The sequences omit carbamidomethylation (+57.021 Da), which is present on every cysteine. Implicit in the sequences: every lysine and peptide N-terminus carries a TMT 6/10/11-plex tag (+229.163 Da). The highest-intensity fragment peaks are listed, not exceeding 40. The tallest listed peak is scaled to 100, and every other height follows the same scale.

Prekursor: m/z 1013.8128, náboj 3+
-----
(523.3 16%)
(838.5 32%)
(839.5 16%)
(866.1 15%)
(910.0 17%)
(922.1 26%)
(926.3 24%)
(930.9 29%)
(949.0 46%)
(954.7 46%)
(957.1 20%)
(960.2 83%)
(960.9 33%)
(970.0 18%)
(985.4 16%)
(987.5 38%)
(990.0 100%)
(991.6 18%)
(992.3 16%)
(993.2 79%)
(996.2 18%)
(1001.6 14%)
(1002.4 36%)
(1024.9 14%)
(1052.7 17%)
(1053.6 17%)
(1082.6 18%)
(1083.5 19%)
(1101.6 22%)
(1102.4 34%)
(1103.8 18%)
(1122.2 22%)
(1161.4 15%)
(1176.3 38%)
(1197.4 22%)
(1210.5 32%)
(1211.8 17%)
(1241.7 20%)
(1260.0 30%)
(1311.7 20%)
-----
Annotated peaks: no assignments
Leading candidate: unidentified
Measured neutral mass: 3038.417 Da

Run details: Sampled organism(s): Homo sapiens. Recorded for this sample: material: liver biopsy; clinical group: chronic hepatitis C virus infection; treatment: before and after direct-acting antiviral therapy mixed in TMT plex. The instrument used was Orbitrap Fusion. The fragment scans are low resolution (about ±0.5 m/z).